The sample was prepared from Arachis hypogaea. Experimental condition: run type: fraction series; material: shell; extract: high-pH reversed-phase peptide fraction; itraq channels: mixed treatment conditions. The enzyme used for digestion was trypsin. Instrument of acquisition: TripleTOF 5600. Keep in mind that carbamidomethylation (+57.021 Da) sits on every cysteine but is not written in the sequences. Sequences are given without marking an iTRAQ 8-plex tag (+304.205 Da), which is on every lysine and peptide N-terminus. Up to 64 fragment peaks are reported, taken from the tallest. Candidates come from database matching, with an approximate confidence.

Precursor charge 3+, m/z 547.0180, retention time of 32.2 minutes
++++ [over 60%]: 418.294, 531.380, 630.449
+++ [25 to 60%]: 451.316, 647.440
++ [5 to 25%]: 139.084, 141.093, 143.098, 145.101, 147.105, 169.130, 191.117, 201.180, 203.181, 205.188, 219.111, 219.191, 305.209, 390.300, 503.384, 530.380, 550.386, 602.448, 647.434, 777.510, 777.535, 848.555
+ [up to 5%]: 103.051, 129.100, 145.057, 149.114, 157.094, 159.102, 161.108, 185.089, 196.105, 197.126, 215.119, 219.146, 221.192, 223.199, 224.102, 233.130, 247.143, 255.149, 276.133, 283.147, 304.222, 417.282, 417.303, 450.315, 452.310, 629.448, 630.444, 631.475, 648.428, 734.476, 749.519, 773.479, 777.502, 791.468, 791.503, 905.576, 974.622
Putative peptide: IIVFAGSPVK [99%]
Modifications: only the fixed ones; Matched intensity: 65%; Bonds covered: 9 of 9; Organism: Arachis hypogaea; Residues the ladder does not order: none
Identified fragments:
mz,ion
451.316,y1 +K
550.386,y2 +V
647.440,y3 +P
734.476,y4 +S
418.294,b1 +I
531.380,b2 +I
630.449,b3 +V
777.510,b4 +F
848.555,b5 +A
905.576,b6 +G
773.479,y5-H2O
390.300,a1
503.384,a2
602.448,a3
749.519,a4
191.117,internal FA-CO
219.111,internal FA
247.143,internal VF
276.133,internal FAG